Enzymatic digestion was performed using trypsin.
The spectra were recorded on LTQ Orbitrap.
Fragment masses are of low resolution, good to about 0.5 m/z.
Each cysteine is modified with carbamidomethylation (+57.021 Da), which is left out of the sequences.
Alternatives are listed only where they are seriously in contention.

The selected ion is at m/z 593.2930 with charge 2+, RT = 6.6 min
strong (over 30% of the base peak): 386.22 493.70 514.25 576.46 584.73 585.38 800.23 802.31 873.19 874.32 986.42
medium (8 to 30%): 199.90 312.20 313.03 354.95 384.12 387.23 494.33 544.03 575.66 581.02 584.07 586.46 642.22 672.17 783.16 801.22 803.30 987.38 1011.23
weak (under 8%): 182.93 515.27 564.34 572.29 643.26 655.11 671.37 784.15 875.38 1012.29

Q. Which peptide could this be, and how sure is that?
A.
* AQIACQQPNR | high

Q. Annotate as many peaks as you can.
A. y3 = 386.22 | y4 = 514.25 | y5 = 642.22 | y6 = 802.31 | y7 = 873.19 | y8 = 986.42 | y8^2 = 493.70 | b2 = 199.90 | b3 = 313.03 | b4 = 384.12 | b5 = 544.03 | b6 = 672.17 | b7 = 800.23 | b9 = 1011.23 | b2-NH3 = 182.93 | b6-NH3 = 655.11 | b7-NH3 = 783.16 | precursor-H2O^2 = 584.07 | y3+i = 387.23 | y4+i = 515.27 | y5+i = 643.26 | b7-NH3+i = 784.15 | b7+i = 801.22 | y6+i = 803.30 | y7+i = 874.32 | y8+i = 987.38 | b9+i = 1012.29

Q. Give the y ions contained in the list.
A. y3, y4, y5, y6, y7 and y8.